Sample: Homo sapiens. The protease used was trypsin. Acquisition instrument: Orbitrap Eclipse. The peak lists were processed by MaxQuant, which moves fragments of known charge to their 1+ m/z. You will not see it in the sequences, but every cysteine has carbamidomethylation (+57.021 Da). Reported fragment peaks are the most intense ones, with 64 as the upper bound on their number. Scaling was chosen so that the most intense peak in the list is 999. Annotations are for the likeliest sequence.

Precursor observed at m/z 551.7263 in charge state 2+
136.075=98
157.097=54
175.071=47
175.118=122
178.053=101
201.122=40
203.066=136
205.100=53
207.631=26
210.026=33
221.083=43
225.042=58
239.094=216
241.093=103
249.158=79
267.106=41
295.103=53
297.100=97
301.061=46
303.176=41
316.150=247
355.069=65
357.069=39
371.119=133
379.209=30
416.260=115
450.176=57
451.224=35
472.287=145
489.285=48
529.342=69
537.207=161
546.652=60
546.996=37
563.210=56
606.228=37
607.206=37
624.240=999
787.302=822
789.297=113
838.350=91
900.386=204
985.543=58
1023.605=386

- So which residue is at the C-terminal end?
  Arginine, R.

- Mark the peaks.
  y1 at 175.12 | y3 at 450.18 | y4 at 537.21 | y5 at 624.24 | y6 at 787.30 | y7 at 900.39 | b2 at 203.07 | b3 at 316.15 | y5-H2O at 606.23 | a2 at 175.07 | immonium Y at 136.08

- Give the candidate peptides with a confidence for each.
  SDLYSSCDR
Conf.: 0.99

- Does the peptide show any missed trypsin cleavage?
  The peptide contains none.

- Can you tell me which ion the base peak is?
  The ion y5 gives the peak at m/z 624.240; it corresponds to the last 5 residues (SSCDR), charge 1+.

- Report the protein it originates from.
  RNA binding motif protein, X-linked-like-1 (RBMXL1, Q96E39), residues 332 to 340.